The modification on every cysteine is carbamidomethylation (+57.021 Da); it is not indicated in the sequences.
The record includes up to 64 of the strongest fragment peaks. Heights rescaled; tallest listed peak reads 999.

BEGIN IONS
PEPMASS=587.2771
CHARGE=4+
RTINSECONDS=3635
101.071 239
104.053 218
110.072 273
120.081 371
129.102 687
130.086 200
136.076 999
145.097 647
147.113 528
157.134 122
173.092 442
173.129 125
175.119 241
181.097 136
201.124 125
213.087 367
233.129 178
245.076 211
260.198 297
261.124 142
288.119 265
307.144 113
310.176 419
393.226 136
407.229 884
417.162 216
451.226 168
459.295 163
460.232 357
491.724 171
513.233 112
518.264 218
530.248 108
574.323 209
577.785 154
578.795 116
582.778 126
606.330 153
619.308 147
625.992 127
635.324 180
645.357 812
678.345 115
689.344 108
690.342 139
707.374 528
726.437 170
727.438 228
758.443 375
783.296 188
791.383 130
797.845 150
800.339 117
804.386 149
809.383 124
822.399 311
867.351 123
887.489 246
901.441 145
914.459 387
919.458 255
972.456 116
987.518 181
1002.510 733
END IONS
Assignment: AAIHDCDKAISMNPDTAQPYK
ID confidence: 99%
Chemical formula: C99H156N28O34S2 | Share of listed intensity explained: 44% | Cleavages seen: 10 of 20 | From protein: STI1 domain-containing protein (DPMN_115484, A0A9D4QSI4) | Protein positions: 18-38 | Order not shown by the fragments: A1-H4, D5-A9, I10-S11, M12-N13, A17-Q18
Identified fragments: 101.071 Imm-Q, 104.053 Imm-M, 110.072 Imm-H, 129.102 y1-H2O+, 130.086 y1-NH3+, 136.076 Imm-Y, 147.113 y1+, 310.176 y2+, 393.226 b4+, 407.229 y3+, 451.226 y8-H2O++, 460.232 y8++, 491.724 b9++, 513.233 internal PDTAQ, 518.264 y4-NH3+, 582.778 y10++, 606.330 y5+, 690.342 y6-NH3+, 707.374 y6+, 804.386 y7-H2O+, 822.399 y7+, 901.441 y8-H2O+, 919.458 y8+
Likely also present: TADEIADAQLK, charge 2, m/z 587.80; its peaks: 173.092 b2+, 260.198 y2+, 288.119 b3+, 417.162 b4+, 459.295 y4+, 530.248 b5+, 574.323 y5+, 645.357 y6+, 758.443 y7+, 887.489 y8+, 1002.510 y9+

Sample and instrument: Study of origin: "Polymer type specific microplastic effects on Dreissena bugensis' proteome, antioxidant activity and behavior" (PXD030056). Species sampled: Dreissena rostriformis bugensis. Conditions of this sample: material: digestive gland. Protein digestion was performed with trypsin. Source instrument: Q Exactive HF-X.